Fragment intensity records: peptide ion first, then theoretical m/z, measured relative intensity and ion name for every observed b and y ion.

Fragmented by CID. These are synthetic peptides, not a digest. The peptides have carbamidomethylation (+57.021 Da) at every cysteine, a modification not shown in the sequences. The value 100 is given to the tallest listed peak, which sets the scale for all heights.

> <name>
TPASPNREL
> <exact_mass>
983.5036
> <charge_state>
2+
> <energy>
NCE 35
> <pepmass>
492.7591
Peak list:
199.11 16 [b2]
261.14 2 [y2]
266.15 1 [y4^2+]
270.14 16 [b3]
314.67 29 [y5^2+]
357.18 30 [b4]
358.19 6 [y6^2+]
393.71 6 [y7^2+]
417.25 2 [y3]
427.21 43 [b8^2+]
442.24 83 [y8^2+]
531.29 4 [y4]
568.27 1 [b6]
628.34 100 [y5]
715.37 45 [y6]
724.37 4 [b7]
786.41 37 [y7]
853.42 4 [b8]
883.46 2 [y8]
//

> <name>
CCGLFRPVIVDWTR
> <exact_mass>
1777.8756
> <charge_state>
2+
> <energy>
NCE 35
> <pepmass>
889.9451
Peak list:
276.17 1 [y2]
321.07 1 [b2]
378.09 3 [b3]
444.75 3 [y7^2+]
446.20 1 [b7^2+]
462.25 53 [y3]
491.17 2 [b4]
493.28 1 [y8^2+]
552.28 2 [b9^2+]
571.33 2 [y9^2+]
577.27 4 [y4]
638.24 4 [b5]
644.86 2 [y10^2+]
659.33 5 [b11^2+]
676.34 4 [y5]
701.40 2 [y11^2+]
729.91 4 [y12^2+]
752.37 3 [b12^2+]
789.43 6 [y6]
794.34 16 [b6]
802.89 2 [b13^2+]
985.55 29 [y8]
990.46 2 [b8]
1103.55 6 [b9]
1141.65 1 [y9]
1202.62 7 [b10]
1317.64 100 [b11]
1401.80 1 [y11]
1458.82 1 [y12]
1503.72 2 [b12]
1604.77 6 [b13]
//

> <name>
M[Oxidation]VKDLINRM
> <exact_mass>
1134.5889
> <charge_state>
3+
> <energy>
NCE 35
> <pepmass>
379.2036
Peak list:
150.06 5 [y1]
188.11 1 [b3^2+]
210.60 3 [y3^2+]
245.62 1 [b4^2+]
247.11 2 [b2]
267.15 9 [y4^2+]
302.16 5 [b5^2+]
306.16 3 [y2]
323.69 2 [y5^2+]
358.70 29 [b6^2+]
375.21 1 [b3]
381.20 1 [y6^2+]
415.73 1 [b7^2+]
420.20 100 [y3]
445.25 9 [y7^2+]
490.23 3 [b4]
493.78 11 [b8^2+]
494.78 6 [y8^2+]
533.29 8 [y4]
603.32 36 [b5]
646.37 1 [y5]
716.40 2 [b6]
761.40 1 [y6]
//

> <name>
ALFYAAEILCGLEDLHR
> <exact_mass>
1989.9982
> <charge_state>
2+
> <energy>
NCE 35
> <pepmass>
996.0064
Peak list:
312.18 8 [y2]
332.20 5 [b3]
425.26 22 [y3]
495.26 3 [b4]
500.24 2 [y8^2+]
540.29 23 [y4]
566.30 12 [b5]
613.32 1 [y10^2+]
637.33 10 [b6]
669.33 27 [y5]
677.84 5 [y11^2+]
713.36 8 [y12^2+]
748.88 18 [y13^2+]
766.38 40 [b7]
782.42 22 [y6]
830.41 9 [y14^2+]
839.44 73 [y7]
879.46 42 [b8]
903.95 15 [y15^2+]
908.95 12 [b16^2+]
960.49 5 [y16^2+]
999.47 4 [y8]
1112.55 100 [y9]
1152.58 15 [b10]
1209.60 10 [b11]
1225.64 47 [y10]
1322.68 12 [b12]
1354.68 39 [y11]
1425.72 29 [y12]
1451.72 9 [b13]
1496.75 16 [y13]
1566.75 6 [b14]
1659.82 6 [y14]
1679.83 2 [b15]
1816.89 16 [b16]
//

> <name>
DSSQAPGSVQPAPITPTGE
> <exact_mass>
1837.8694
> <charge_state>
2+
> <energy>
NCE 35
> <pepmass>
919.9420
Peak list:
290.10 1 [b3]
403.18 14 [y4]
418.16 11 [b4]
489.19 30 [b5]
504.23 21 [y5]
586.25 6 [b6]
617.31 7 [y6]
643.27 13 [b7]
714.37 50 [y7]
730.30 13 [b8]
785.40 13 [y8]
829.37 62 [b9]
882.46 73 [y9]
957.43 47 [b10]
1010.52 71 [y10]
1054.48 4 [b11]
1109.58 3 [y11]
1125.52 49 [b12]
1196.62 11 [y12]
1222.57 4 [b13]
1253.64 4 [y13]
1335.65 48 [b14]
1350.69 100 [y14]
1421.73 14 [y15]
1436.70 10 [b15]
1533.75 3 [b16]
1634.80 1 [b17]
1636.82 2 [y17]
1723.85 1 [y18]
//

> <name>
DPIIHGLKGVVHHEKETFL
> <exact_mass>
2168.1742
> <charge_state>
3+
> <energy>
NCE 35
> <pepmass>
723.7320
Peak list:
213.09 1 [b2]
279.17 5 [y2]
317.17 2 [b6^2+]
319.18 1 [y5^2+]
326.17 16 [b3]
380.22 2 [y3]
439.26 9 [b4]
452.23 6 [y7^2+]
466.27 2 [b9^2+]
509.26 3 [y4]
520.76 9 [y8^2+]
570.30 6 [y9^2+]
576.31 24 [b5]
619.83 8 [y10^2+]
633.34 5 [b6]
637.36 14 [y5]
648.34 25 [y11^2+]
702.40 41 [b13^2+]
712.39 21 [y12^2+]
746.42 7 [b7]
766.40 12 [y6]
768.93 1 [y13^2+]
797.44 48 [y14^2+]
830.97 8 [b15^2+]
865.97 100 [y15^2+]
874.51 4 [b8]
895.49 7 [b16^2+]
903.46 18 [y7]
922.51 56 [y16^2+]
931.54 3 [b9]
946.01 19 [b17^2+]
979.05 13 [y17^2+]
1019.55 22 [b18^2+]
1027.58 5 [y18^2+]
1030.60 2 [b10]
1040.52 6 [y8]
1129.67 6 [b11]
1139.58 2 [y9]
1238.65 1 [y10]
1266.73 3 [b12]
1295.67 2 [y11]
1403.79 1 [b13]
1423.77 1 [y12]
1536.85 1 [y13]
1593.87 1 [y14]
//

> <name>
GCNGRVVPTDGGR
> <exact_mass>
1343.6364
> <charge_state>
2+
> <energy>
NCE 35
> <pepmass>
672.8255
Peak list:
218.06 1 [b2]
232.14 3 [y2]
289.16 48 [y3]
322.65 1 [b6^2+]
351.18 1 [y7^2+]
372.18 1 [b7^2+]
389.12 1 [b4]
404.19 4 [y4]
471.23 1 [b9^2+]
478.77 3 [y9^2+]
505.24 2 [y5]
507.28 4 [y10^2+]
545.22 8 [b5]
557.26 3 [b11^2+]
564.30 13 [y11^2+]
602.29 22 [y6]
644.29 9 [b6]
644.31 9 [y12^2+]
701.36 6 [y7]
743.36 21 [b7]
800.43 8 [y8]
840.41 1 [b8]
941.46 3 [b9]
1013.55 1 [y10]
1056.49 100 [b10]
1113.51 2 [b11]
1127.59 1 [y11]
1170.53 4 [b12]
//

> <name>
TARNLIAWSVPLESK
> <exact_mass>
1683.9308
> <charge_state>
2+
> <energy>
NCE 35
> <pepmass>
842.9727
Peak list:
329.19 2 [b3]
363.19 5 [y3]
380.22 1 [y7^2+]
443.24 2 [b4]
473.26 1 [y8^2+]
476.27 2 [y4]
507.28 1 [b9^2+]
556.32 7 [b5]
565.32 1 [y10^2+]
573.32 72 [y5]
621.86 1 [y11^2+]
669.40 15 [b6]
672.39 7 [y6]
678.88 2 [y12^2+]
726.40 1 [b13^2+]
740.44 14 [b7]
756.93 4 [y13^2+]
759.42 17 [y7]
769.92 5 [b14^2+]
792.45 1 [y14^2+]
926.52 23 [b8]
945.50 14 [y8]
1013.55 14 [b9]
1016.54 15 [y9]
1112.62 100 [b10]
1129.63 4 [y10]
1209.67 2 [b11]
1242.71 2 [y11]
1322.76 8 [b12]
1356.75 2 [y12]
1451.80 19 [b13]
1512.85 1 [y13]
1538.83 4 [b14]
//